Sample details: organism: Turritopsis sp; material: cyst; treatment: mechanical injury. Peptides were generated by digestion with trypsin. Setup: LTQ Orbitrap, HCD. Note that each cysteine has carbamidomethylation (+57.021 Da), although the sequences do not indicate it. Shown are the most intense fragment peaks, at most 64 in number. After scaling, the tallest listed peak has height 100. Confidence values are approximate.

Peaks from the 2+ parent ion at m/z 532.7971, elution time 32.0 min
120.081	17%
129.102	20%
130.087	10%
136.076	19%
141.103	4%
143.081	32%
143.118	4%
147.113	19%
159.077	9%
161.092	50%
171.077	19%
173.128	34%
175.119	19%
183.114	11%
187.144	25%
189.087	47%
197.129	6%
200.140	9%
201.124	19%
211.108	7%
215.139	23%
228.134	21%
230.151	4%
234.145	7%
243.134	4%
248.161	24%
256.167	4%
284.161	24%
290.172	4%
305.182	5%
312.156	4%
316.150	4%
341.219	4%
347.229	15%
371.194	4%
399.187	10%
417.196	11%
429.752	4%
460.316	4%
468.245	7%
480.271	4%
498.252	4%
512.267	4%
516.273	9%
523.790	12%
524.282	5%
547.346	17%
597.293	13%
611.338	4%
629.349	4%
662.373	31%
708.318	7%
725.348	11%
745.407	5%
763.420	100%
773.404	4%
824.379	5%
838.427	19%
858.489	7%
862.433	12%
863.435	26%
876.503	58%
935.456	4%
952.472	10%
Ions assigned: y(1)-18 (129.102), y(1)-17 (130.087), y(1) (147.113), a(2) (161.092), b(2)-18 (171.077), int. SL-28 (173.128), int. SL-18 (183.114), int. TL-28 (187.144), b(2) (189.087), int. TL-18 (197.129), int. SL (201.124), int. TL (215.139), y(2)-18 (230.151), y(2) (248.161), b(3)-18 (284.161), int. DSL (316.150), y(3) (347.229), int. LTDS (417.196), y(8)-18^2+ (429.752), y(4) (460.316), y(9)-18^2+ (480.271), p-18^2+ (523.790), p-17^2+ (524.282), y(5) (547.346), y(6) (662.373), y(7)-18 (745.407), y(7) (763.420), y(8)-18 (858.489), y(8) (876.503)
Peptide call: STLTDSLVTK
Confidence in the match: high
Alternative assignments: none found
PTMs: none | Calculated monoisotopic mass: 1063.5761 Da | Mass error: +3.3 ppm | Matched intensity: 65% | Backbone bonds with an ion: 8 of 9 | Precursor neutral mass: 1063.580 Da | Order taken from the database: S1-T2